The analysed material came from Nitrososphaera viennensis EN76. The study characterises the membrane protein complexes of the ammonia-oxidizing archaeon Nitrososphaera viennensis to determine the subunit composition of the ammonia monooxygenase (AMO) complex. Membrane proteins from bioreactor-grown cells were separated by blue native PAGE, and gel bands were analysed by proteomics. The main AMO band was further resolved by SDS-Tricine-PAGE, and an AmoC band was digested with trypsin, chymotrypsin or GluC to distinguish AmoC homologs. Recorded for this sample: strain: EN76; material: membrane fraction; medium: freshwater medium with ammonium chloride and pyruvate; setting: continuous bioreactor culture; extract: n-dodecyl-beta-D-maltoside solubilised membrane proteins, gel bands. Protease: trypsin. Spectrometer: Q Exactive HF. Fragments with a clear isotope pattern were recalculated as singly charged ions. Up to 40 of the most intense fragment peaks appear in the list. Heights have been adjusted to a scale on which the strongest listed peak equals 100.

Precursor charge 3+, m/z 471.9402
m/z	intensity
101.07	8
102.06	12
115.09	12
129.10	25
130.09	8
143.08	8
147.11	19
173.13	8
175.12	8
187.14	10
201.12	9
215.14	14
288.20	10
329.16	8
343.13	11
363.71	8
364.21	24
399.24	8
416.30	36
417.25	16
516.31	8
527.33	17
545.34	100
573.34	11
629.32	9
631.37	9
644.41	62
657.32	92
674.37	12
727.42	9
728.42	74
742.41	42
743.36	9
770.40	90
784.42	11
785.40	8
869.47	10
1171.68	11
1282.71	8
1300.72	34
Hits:
  LEREELVEIRK | high
Modifications: none
Formula: C61H108N18O20
Theoretical neutral mass: 1412.7987 Da
Error: +0.0 ppm
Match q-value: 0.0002
Organism: Nitrososphaera viennensis
Observed mass: 1412.799 Da
Residues whose order the peaks leave open: I9-R10
Labelled peaks:
101.07	8	unassigned
102.06	12	Imm-E
115.09	12	unassigned
129.10	25	y1-H2O
130.09	8	y1-NH3
143.08	8	unassigned
147.11	19	y1
173.13	8	unassigned
175.12	8	unassigned
187.14	10	unassigned
201.12	9	unassigned
215.14	14	a2
288.20	10	unassigned
329.16	8	b5++
343.13	11	unassigned
363.71	8	unassigned
364.21	24	unassigned
399.24	8	b3
416.30	36	y3
417.25	16	unassigned
516.31	8	unassigned
527.33	17	y4-H2O
545.34	100	y4
573.34	11	unassigned
629.32	9	a5
631.37	9	unassigned
644.41	62	y5
657.32	92	b5
674.37	12	unassigned
727.42	9	unassigned
728.42	74	unassigned
742.41	42	a6
743.36	9	unassigned
770.40	90	b6
784.42	11	unassigned
785.40	8	unassigned
869.47	10	b7
1171.68	11	y9
1282.71	8	y10-H2O
1300.72	34	y10